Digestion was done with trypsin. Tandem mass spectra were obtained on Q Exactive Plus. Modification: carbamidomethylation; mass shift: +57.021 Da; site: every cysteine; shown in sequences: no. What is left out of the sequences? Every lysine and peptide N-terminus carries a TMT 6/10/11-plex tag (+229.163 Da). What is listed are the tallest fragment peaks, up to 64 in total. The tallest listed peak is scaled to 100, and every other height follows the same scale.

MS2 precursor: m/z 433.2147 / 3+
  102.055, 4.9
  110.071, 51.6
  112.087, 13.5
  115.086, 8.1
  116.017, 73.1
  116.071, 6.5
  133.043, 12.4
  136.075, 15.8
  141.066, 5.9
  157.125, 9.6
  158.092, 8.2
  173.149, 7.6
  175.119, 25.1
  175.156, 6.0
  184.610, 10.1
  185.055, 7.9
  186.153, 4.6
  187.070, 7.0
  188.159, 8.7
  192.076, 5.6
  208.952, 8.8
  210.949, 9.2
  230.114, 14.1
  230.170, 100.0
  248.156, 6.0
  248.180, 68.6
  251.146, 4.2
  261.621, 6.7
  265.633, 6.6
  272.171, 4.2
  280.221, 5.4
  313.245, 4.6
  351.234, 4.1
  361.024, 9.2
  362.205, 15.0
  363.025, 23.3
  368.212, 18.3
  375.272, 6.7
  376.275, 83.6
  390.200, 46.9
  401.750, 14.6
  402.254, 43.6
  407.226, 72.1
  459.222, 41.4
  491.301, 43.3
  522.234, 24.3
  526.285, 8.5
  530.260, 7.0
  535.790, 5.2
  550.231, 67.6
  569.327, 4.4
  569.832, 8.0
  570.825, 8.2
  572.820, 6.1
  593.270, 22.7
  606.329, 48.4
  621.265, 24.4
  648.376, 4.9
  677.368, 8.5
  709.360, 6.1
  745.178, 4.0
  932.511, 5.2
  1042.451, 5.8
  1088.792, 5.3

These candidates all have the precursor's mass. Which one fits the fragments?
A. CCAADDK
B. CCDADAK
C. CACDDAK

Best fit: A
In terms of matched b and y ions, the counts are 7 for A, 3 for B and 4 for C.

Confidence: 99%
Peak annotations:
133.04 → Imm-C(cam)
230.17 → tag ion
362.21 → a1
376.28 → y1
390.20 → b1
491.30 → y2
522.23 → a2
550.23 → b2
593.27 → a3
606.33 → y3
621.27 → b3
677.37 → y4